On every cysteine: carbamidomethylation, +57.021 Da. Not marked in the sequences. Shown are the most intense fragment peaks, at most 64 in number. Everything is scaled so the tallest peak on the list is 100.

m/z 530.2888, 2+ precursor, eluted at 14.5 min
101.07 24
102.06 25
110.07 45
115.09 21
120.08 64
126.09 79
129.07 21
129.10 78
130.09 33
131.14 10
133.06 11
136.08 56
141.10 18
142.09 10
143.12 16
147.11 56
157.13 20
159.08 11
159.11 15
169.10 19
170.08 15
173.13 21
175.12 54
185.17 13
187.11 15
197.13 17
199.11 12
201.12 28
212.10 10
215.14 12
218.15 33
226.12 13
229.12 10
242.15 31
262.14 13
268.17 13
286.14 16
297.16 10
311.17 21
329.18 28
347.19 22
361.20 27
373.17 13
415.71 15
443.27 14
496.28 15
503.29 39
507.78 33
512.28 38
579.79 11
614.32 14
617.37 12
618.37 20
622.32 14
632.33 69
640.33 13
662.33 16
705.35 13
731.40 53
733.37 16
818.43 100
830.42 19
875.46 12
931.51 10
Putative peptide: GALSVEGVEAK
Confidence in the match: high, 99%
Modified residues: none; Chemical formula: C45H78N12O17; Calculated mass: 1058.5608 Da; Error: +2.1 ppm; Explained intensity: 44%; Bond coverage: 9 of 10; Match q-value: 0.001; Observed mass: 1058.563 Da
Fragment annotation: {"101.07": "a2", "102.06": "imm. E", "129.07": "b2", "129.10": "y1-H2O", "130.09": "y1-NH3", "147.11": "y1", "201.12": "y2-NH3", "218.15": "y2", "242.15": "b3", "286.14": "VEG internal", "311.17": "b4-H2O", "329.18": "b4", "347.19": "y3", "373.17": "SVEG internal", "503.29": "y5", "614.32": "b7", "632.33": "y6", "731.40": "y7", "818.43": "y8", "931.51": "y9"}

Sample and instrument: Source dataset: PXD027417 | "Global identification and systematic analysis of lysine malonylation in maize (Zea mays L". Taxon: Zea mays. Qualitative survey of lysine malonylation in maize young leaves. Leaf protein pooled from three plants was digested, fractionated and enriched with an anti-malonyllysine antibody, then analysed by LC-MS/MS to map malonylation sites; there is no comparison between conditions. Conditions of this sample: strain: Qingnong-11; material: young leaves; time: four-leaf stage; setting: greenhouse, 25 °C; extract: anti-malonyllysine antibody enrichment of tryptic peptides. Protein digestion was performed with trypsin. Run on Q Exactive Plus, fragmented with HCD.